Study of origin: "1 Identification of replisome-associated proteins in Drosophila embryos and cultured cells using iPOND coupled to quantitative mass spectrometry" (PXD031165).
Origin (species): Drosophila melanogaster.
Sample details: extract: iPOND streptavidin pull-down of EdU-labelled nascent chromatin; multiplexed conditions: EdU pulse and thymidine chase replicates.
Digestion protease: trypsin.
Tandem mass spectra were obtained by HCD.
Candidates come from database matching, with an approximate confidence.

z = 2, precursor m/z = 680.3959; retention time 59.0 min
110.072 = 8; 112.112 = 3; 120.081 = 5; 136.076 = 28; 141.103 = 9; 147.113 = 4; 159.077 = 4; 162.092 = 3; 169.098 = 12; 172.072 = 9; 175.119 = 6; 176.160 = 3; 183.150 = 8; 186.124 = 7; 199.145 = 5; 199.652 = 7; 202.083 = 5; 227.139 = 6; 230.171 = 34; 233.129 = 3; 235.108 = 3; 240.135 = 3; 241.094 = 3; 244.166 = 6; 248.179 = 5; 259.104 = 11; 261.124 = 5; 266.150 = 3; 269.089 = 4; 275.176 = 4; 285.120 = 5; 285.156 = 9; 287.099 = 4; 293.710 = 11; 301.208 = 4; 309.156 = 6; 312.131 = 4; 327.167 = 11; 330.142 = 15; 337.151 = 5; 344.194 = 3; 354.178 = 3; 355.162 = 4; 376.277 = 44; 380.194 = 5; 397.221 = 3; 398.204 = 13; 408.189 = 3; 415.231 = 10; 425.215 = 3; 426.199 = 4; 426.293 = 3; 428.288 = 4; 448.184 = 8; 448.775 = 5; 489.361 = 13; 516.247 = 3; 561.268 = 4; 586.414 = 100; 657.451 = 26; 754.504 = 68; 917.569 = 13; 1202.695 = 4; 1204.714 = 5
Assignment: ASNGLYPAPLK(+229.16) - confident
Explained intensity: 67% | Source protein: Trifunctional enzyme subunit alpha, mitochondrial (Mtpalpha, Q9V397) | Position in protein: 305-315 | Precursor neutral mass: 1358.777 Da | Stretches of unproven order: A1-S2, N3-G4
Ion assignments: [(376.277, "y1"), (489.361, "y2"), (586.414, "y3"), (657.451, "y4"), (754.504, "y5"), (917.569, "y6"), (159.077, "b2"), (330.142, "b4"), (312.131, "b4-H2O"), (425.215, "b5-H2O"), (426.199, "b5-NH3"), (141.103, "internal PA-CO"), (169.098, "internal PA"), (172.072, "internal NG"), (202.083, "internal SN"), (233.129, "internal YP-CO"), (241.094, "internal SNG-H2O"), (259.104, "internal SNG"), (261.124, "internal YP"), (266.150, "internal PAP"), (285.156, "internal NGL"), (136.076, "immonium Y"), (230.171, "intact tag")]